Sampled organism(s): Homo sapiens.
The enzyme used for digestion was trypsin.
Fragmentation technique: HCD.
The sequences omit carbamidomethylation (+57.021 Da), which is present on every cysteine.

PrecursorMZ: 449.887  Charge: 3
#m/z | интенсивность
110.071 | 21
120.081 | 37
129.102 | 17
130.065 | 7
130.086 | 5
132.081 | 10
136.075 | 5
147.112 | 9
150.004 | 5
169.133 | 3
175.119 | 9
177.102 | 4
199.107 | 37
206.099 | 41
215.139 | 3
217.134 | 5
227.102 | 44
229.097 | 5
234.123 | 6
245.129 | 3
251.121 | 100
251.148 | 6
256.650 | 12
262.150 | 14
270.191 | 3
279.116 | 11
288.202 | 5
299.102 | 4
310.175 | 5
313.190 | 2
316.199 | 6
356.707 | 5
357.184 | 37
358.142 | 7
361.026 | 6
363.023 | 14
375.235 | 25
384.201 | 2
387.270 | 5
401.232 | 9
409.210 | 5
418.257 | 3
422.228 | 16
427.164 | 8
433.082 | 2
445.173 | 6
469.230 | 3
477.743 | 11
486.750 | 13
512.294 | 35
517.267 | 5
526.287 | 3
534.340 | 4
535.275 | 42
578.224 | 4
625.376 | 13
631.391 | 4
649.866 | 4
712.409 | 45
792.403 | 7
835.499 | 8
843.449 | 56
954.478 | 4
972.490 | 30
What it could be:
1. MFPEMSIHLSR [firm, 99%]
Elemental formula: C59H94N16O16S2; Theoretical neutral mass: 1346.6475 Da; Source protein: Mediator of RNA polymerase II transcription subunit 27 (MED27, Q6P2C8); Protein positions: 172-182; Organism: Homo sapiens; Observed mass: 1346.639 Da; Order not shown by the fragments: M1-F2
Identified fragments:
m/z 110.071: immonium H
m/z 120.081: immonium F
m/z 175.119: y1+
m/z 199.107: internal PE-CO
m/z 217.134: internal FP-CO
m/z 227.102: internal PE
m/z 245.129: internal FP
m/z 251.121: a2+
m/z 251.148: internal IH
m/z 256.650: y4++
m/z 262.150: y2+
m/z 279.116: b2+
m/z 313.190: y5++
m/z 356.707: y6++
m/z 357.184: y9+++
m/z 358.142: internal PEM
m/z 375.235: y3+
m/z 422.228: y7++
m/z 445.173: internal PEMS
m/z 477.743: y8-H2O++
m/z 486.750: y8++
m/z 512.294: y4+
m/z 535.275: y9++
m/z 625.376: y5+
m/z 712.409: y6+
m/z 843.449: y7+
m/z 954.478: y8-H2O+
m/z 972.490: y8+